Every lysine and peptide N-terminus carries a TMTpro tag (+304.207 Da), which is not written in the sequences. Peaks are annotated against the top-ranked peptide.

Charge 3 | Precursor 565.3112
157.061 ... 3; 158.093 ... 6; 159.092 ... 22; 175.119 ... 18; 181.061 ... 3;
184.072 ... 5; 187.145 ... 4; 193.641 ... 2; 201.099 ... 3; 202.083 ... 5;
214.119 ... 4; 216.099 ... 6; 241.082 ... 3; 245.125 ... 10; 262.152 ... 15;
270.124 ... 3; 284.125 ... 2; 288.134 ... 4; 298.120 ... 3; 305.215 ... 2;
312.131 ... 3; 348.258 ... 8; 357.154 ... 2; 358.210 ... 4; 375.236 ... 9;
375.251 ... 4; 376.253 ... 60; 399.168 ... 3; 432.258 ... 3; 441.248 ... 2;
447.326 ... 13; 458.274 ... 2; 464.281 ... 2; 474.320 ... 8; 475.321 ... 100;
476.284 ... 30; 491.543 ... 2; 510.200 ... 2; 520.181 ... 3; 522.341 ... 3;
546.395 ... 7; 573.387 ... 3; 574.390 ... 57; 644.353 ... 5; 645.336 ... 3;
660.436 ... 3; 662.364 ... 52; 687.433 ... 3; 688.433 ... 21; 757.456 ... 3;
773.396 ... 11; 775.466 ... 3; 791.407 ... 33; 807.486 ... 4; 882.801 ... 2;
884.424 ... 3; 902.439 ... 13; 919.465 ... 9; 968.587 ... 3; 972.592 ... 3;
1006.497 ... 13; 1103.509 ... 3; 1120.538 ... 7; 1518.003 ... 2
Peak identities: y1 +R (175.119); y2 +S (262.152); y3 +L (375.236); y4 +T (476.284); y5 +W (662.364); y6 +E (791.407); y7 +Q (919.465); y8 +S (1006.497); y9 +N (1120.538); b1 +A (376.253); b2 +V (475.321); b3 +V (574.390); b4 +N (688.433); b5 +S (775.466); y1-NH3 (158.093); y2-NH3 (245.125); y3-NH3 (358.210); y4-H2O (458.274); y5-H2O (644.353); y5-NH3 (645.336); y6-H2O (773.396); y7-NH3 (902.439); y9-NH3 (1103.509); b5-H2O (757.456); a1 (348.258); a2 (447.326); a3 (546.395); a4 (660.436); internal NS-H2O (184.072); internal NS (202.083); internal VN (214.119); internal SQ (216.099); internal WT-H2O (270.124); internal WT (288.134); immonium W (159.092); intact tag (305.215)
Rank 1: AVVNSQEWTLSR
Confidence: 99%
Calculated mass: 1692.9120 Da
Precursor mass error: -0.1 ppm
Share of listed intensity explained: 87%
Bond coverage: 11 of 11
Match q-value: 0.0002
From protein: Arf-GAP with GTPase, ANK repeat and PH domain-containing protein 2 (Agap2, Q3UHD9)
Position in protein: 385-396
Precursor neutral mass: 1692.912 Da
Residues the ladder does not order: none

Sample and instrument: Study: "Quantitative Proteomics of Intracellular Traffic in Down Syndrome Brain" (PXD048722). Origin (species): Mus musculus. Experimental condition: strain: Ts65Dn x B6C3F1 offspring; material: cerebral cortex synaptic fraction; extract: Triton-insoluble synaptic fraction. Proteins were proteolysed with trypsin. These spectra were measured on Orbitrap Fusion.